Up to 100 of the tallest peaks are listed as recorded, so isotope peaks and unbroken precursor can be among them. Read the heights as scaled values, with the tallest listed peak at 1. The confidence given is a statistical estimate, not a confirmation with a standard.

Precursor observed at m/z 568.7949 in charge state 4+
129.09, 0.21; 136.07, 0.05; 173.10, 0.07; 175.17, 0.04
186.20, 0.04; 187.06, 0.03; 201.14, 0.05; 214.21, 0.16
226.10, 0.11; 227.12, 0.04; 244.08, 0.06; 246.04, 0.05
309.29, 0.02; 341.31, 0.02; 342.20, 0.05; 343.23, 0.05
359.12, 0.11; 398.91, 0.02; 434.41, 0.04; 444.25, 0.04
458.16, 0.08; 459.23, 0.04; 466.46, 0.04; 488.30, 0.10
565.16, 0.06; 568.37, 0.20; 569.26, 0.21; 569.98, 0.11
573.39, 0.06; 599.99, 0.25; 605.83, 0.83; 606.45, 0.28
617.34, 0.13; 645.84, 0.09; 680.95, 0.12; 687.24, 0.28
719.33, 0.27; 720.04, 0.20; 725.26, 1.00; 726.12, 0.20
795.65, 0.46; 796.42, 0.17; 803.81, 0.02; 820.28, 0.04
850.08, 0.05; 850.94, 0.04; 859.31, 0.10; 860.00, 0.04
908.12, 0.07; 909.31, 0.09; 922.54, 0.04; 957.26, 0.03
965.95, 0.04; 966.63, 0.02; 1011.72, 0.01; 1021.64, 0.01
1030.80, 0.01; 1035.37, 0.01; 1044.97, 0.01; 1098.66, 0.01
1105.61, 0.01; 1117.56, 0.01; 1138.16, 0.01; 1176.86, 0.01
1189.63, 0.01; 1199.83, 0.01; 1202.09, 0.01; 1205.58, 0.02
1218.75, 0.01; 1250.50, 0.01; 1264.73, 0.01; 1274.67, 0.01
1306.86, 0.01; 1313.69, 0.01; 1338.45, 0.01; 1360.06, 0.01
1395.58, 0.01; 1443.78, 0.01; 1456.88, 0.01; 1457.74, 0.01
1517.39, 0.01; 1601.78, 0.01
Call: VNEDPKDALLREFQEEIAR - almost certain, 99%
PTMs: none
Mass error: +0.4 ppm
Backbone bonds with an ion: 12 of 18
Protein: Kinesin-like protein KIF3B (Kif3b, Q61771)
Location: 346-364
Species: Mus musculus
Peak labels:
y1: 175.17
y2: 246.04
y3: 359.12
y4: 488.30
y5: 617.34
y5 2+: 309.29
y10 2+: 645.84
y13 2+: 795.65
y14 2+: 859.31
y14 3+: 573.39
y15 2+: 908.12
y15 3+: 605.83
y17 3+: 687.24
y18 3+: 725.26
b2: 214.21
b3: 343.23
b4: 458.16
y3-H2O: 341.31
a2: 186.20
y15-H2O 3+ or y15-NH3 3+: 599.99
y18-H2O 3+ or y18-NH3 3+: 719.33

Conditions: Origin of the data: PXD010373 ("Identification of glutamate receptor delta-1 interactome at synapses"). Species: Mus musculus. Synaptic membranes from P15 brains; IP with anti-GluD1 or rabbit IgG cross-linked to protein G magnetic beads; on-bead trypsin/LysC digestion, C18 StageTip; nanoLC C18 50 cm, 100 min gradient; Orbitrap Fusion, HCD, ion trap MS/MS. Conditions of this sample: strain: Swiss; material: brain synaptic membrane fraction; time: postnatal day 15; extract: immunoprecipitation, on-bead tryptic digest. Enzymatic digestion was performed using trypsin. Instrument = Orbitrap Fusion Lumos; fragmentation = HCD. Fragment m/z values are accurate only to about 0.5.